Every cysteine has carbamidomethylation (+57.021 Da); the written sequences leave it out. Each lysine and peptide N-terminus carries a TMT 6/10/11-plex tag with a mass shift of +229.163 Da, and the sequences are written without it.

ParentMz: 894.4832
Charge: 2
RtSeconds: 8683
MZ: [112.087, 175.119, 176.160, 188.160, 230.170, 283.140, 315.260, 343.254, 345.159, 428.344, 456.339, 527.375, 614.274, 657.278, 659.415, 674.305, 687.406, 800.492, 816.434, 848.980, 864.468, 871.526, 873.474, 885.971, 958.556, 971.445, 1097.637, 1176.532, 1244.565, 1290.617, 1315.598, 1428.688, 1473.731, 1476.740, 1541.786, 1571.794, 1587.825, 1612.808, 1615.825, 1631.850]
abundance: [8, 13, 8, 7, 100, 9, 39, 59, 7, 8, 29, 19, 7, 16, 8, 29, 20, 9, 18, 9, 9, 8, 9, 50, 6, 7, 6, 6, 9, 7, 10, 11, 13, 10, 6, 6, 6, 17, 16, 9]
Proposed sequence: LLACIASRPGQCGR - very high
Modifications: only the fixed ones
Chemical formula: C71[13C]4H131N24[15N]O21S2
Monoisotopic mass: 1786.9497 Da
Error: +1.2 ppm
Explained intensity: 75%
Backbone bonds with an ion: 9 of 13
Protein: Small ribosomal subunit protein eS8 (Rps8, P62242)
Observed mass: 1786.952 Da
Matched peaks: 175.119: y1 | 674.305: y6 | 343.254: b1 | 456.339: b2 | 527.375: b3 | 687.406: b4 | 800.492: b5 | 871.526: b6 | 958.556: b7 | 657.278: y6-NH3 | 971.445: y9-NH3 | 1244.565: y11-NH3 | 1315.598: y12-NH3 | 1428.688: y13-NH3 | 1097.637: b8-NH3 | 315.260: a1 | 428.344: a2 | 659.415: a4 | 885.971: parent-NH3^2 | 283.140: int PGQ | 345.159: int LAC | 112.087: imm. R-NH3 | 230.170: whole tag

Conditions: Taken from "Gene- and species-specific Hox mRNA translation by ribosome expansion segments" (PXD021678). The sample originates from Mus musculus. Sample details: strain: C3H/10T1/2; material: cell lysate; extract: 4xS1m aptamer RNA pulldown, RNase A eluate. Cleavage enzyme: trypsin. How were the spectra acquired? On LTQ Orbitrap Elite, using HCD.